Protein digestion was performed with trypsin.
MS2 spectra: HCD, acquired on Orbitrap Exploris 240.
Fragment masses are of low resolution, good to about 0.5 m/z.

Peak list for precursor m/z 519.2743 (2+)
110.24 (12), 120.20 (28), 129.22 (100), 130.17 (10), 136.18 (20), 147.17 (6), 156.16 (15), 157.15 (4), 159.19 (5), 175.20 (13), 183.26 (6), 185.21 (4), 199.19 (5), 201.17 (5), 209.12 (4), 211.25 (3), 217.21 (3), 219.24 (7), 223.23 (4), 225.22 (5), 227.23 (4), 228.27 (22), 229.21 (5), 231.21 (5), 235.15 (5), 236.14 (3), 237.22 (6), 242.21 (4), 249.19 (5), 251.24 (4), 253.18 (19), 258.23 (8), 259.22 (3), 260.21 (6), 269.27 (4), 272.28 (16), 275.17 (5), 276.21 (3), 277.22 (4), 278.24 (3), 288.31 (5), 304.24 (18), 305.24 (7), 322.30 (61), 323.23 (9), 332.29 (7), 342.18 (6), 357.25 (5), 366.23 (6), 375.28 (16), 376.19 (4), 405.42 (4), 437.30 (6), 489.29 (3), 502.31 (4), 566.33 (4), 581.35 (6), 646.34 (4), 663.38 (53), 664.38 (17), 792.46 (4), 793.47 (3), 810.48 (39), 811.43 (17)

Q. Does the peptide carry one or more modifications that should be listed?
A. None.

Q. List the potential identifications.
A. VKFPEDFR 0.99

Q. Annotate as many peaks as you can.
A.
175.20 → y1+
322.30 → y2+
437.30 → y3+
566.33 → y4+
663.38 → y5+
810.48 → y6+
228.27 → b2+
375.28 → b3+
304.24 → y2-H2O+
646.34 → y5-NH3+
792.46 → y6-H2O+
211.25 → b2-NH3+
357.25 → b3-H2O+
120.20 → imm. F
376.19 → b3+ M+1
664.38 → y5+ M+1
811.43 → y6+ M+1

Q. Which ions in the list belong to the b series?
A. b2 and b3.

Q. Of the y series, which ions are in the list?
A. y1, y2, y3, y4, y5 and y6.

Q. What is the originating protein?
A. Apolipophorins (LOC408961, A0A7M7SQ18), residues 598 to 605.